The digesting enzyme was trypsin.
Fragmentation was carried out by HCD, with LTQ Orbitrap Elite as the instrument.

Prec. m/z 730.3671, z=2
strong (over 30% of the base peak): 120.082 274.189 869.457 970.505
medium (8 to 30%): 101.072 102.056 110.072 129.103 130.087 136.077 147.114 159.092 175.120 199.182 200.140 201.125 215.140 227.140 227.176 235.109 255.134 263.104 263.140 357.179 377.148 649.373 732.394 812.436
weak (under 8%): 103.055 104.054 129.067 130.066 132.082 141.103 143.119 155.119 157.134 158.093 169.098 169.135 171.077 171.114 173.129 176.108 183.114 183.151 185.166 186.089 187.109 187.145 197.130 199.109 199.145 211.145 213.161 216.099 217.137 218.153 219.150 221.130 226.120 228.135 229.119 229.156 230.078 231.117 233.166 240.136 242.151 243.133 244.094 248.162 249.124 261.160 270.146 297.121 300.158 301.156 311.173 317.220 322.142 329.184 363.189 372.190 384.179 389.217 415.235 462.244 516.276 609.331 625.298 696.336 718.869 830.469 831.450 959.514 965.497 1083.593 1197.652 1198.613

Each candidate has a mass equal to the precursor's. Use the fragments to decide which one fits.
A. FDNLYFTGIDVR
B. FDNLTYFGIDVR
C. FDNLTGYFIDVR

C fits best.

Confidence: 99%
Matched peaks: 120.082 -> imm(F) | 136.077 -> imm(Y) | 158.093 -> y_1-17 | 175.120 -> y_1 | 187.145 -> int LT-28 | 197.130 -> int LT-18 | 200.140 -> int NL-28 | 201.125 -> int ID-28 | 215.140 -> int LT | 228.135 -> int NL | 229.119 -> int ID | 230.078 -> int DN | 233.166 -> int FI-28 | 235.109 -> a_2 | 261.160 -> int FI | 263.104 -> b_2 | 274.189 -> y_2 | 311.173 -> int NLT-18 | 322.142 -> int TGY | 329.184 -> int NLT | 372.190 -> y_3-17 | 377.148 -> b_3 | 389.217 -> y_3 | 649.373 -> y_5 | 812.436 -> y_6 | 869.457 -> y_7 | 970.505 -> y_8 | 1083.593 -> y_9